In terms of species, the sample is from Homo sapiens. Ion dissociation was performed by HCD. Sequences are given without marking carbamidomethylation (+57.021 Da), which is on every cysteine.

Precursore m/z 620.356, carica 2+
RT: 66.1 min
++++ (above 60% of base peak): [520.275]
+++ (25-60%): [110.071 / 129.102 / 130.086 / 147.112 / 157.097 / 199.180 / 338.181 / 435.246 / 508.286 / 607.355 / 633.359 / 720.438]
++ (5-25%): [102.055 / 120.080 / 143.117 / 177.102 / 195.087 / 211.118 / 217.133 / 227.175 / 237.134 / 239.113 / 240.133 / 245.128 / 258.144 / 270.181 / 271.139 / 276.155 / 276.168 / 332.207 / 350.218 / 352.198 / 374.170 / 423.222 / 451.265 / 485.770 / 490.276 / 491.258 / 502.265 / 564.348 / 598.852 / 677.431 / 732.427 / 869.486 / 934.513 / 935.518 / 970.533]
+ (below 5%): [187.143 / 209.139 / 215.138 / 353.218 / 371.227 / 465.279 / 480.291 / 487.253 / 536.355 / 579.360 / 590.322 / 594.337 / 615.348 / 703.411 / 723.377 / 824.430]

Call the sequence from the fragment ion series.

Precursor m/z 620.356, charge 2+, neutral mass 1238.697 Da.

The y ions, taken from the C-terminus, build up from water plus a proton (19.018):
y1 147.112: +128.094 = K
y2 276.155: +129.043 = E
y3 423.222: +147.067 = F
y4 520.275: +97.053 = P
y5 633.359: +113.084 = L/I
y6 732.427: +99.068 = V
y7 869.486: +137.059 = H
y8 970.533: +101.047 = T
From: last y ion; to: whole peptide (MH+); difference: 269.17 = perhaps L/I + R (order unknown)

The b-ion series, read from the N-terminus, with a start of 1.007 (one proton):
b 157.097: +156.090 = perhaps R, or G + V (order unknown)
b 270.181: +113.084 = L/I
b 371.227: +101.046 = T
b 508.286: +137.059 = H
b 607.355: +99.069 = V
b 720.438: +113.083 = L/I

Putting the steps together: [156.090 Da]LTHVLPFEK. This is not a full sequence. Each L may be isoleucine.

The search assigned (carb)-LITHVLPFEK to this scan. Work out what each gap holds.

156.090 = (carb)-L (calculated 156.090)
Calculated mass 1238.702 Da; observed 1238.697 Da.

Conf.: 0.99
Fragment matches:
102.055,imm(E)
110.071,imm(H)
120.080,imm(F)
129.102,a1
130.086,y1-NH3
147.112,y1
157.097,b1
187.143,internal IT-CO
209.139,internal HV-CO
211.118,internal TH-CO
215.138,internal IT
217.133,internal PF-CO
237.134,internal HV
239.113,internal TH
245.128,internal PF
258.144,y2-H2O
270.181,b2
276.155,y2
338.181,internal THV
350.218,internal HVL
352.198,internal ITH
353.218,b3-H2O
371.227,b3
374.170,internal PFE
423.222,y3
435.246,y7++
451.265,internal ITHV
480.291,a4
485.770,y8++
487.253,internal LPFE
490.276,b4-H2O
502.265,y4-H2O
508.286,b4
520.275,y4
579.360,a5
607.355,b5
615.348,y5-H2O
633.359,y5
720.438,b6
732.427,y6
869.486,y7
970.533,y8